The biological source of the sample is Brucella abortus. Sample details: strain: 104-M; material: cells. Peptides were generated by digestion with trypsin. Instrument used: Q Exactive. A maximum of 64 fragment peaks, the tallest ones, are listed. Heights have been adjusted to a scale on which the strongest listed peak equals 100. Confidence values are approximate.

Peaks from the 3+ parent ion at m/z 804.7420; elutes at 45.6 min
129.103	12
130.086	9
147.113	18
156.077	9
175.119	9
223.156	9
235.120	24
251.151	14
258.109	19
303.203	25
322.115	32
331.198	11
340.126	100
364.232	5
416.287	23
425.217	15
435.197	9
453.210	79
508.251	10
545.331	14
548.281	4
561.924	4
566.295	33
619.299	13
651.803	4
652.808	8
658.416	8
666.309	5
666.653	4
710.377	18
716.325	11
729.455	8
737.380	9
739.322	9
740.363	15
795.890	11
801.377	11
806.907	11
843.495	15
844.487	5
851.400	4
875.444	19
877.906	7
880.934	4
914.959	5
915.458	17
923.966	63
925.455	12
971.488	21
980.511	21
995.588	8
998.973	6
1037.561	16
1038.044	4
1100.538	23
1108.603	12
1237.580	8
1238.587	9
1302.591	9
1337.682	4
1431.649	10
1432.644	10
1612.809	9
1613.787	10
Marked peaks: y1-H2O (129.10); y1-NH3 (130.09); y1 (147.11); int. HI-CO (223.16); int. PH (235.12); int. HI (251.15); y3 (303.20); b3-H2O (322.12); b3 (340.13); int. HII (364.23); y4 (416.29); a4 (425.22); b4-H2O (435.20); b4 (453.21); y5 (545.33); b5-H2O (548.28); b5 (566.30); b11 2+ (652.81); y6 (658.42); y7 (729.46); int. PHFQND (739.32); y15 2+ (806.91); y8 (843.50); y16 2+ (875.44); b16 2+ (877.91); y17-H2O 2+ (914.96); y17-NH3 2+ (915.46); y17 2+ (923.97); y18 2+ (980.51); b18 2+ (998.97); y11 (1108.60); y13 (1337.68); y15 (1612.81)
Candidate: SDHIIPHFQNDAGHNAIEIGVK
Confidence: 0.99
Other candidates: nothing close
Mods: none | Chemical formula: C106H162N32O33 | Calculated mass: 2411.1982 Da | Precursor error: +2.5 ppm | Explained intensity: 67% | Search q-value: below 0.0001 | Protein match: Zinc finger CHCC-type domain-containing protein (BruAb1_0764, Q57E02) | Species: Brucella abortus | Measured neutral mass: 2411.204 Da | Residues whose order the peaks leave open: S1-H3, F8-Q9, N10-D11, A12-H14, G20-V21